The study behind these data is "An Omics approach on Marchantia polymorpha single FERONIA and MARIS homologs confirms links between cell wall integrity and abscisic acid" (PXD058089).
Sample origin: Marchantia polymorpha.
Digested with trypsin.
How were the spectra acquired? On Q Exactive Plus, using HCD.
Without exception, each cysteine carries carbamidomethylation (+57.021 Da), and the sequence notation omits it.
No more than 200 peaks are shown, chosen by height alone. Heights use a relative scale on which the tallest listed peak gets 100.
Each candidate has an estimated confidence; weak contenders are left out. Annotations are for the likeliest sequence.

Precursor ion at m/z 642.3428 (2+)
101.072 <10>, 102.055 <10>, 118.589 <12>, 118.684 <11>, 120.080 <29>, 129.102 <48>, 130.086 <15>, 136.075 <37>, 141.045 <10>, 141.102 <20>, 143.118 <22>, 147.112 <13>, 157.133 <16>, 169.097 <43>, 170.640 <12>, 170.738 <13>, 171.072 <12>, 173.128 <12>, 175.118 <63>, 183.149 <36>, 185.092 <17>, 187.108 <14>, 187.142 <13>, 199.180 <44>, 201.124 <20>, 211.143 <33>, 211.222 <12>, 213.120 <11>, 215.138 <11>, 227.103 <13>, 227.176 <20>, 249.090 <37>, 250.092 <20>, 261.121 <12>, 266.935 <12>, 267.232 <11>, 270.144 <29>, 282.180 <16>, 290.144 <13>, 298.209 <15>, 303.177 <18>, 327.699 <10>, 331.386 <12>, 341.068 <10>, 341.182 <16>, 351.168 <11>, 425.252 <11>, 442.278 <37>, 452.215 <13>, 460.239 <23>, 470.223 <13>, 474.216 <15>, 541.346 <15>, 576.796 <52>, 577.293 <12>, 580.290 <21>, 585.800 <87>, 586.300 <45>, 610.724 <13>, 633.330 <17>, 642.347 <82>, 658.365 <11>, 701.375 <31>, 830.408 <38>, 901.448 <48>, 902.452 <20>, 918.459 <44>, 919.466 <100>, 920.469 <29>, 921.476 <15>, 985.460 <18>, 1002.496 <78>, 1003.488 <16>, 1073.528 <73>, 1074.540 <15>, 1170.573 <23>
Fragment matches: 175.118 y1 | 442.278 y4 | 541.346 y5 | 701.375 y6 | 830.408 y7 | 901.448 y8 | 1002.496 y9 | 1073.528 y10 | 1170.573 y11 | 585.800 y11++ | 211.143 b2 | 282.180 b3 | 425.252 y4-NH3 | 985.460 y9-NH3 | 576.796 y11-H2O++ | 183.149 a2 | 633.330 precursor-H2O++ | 141.102 internal PA-CO | 169.097 internal PA | 270.144 internal PAT | 341.182 internal PATA | 470.223 internal PATAE | 102.055 immonium E | 577.293 y11-H2O++ iso1 | 586.300 y11++ iso1 | 902.452 y8 iso1 | 1074.540 y10 iso1
Ranked matches:
1. IPATAECVPAVR (prob. 99%)
Modifications: only the fixed ones
Chemical formula: C55H94N16O17S
Monoisotopic mass: 1282.6704 Da
Backbone bonds with an ion: 9 of 11
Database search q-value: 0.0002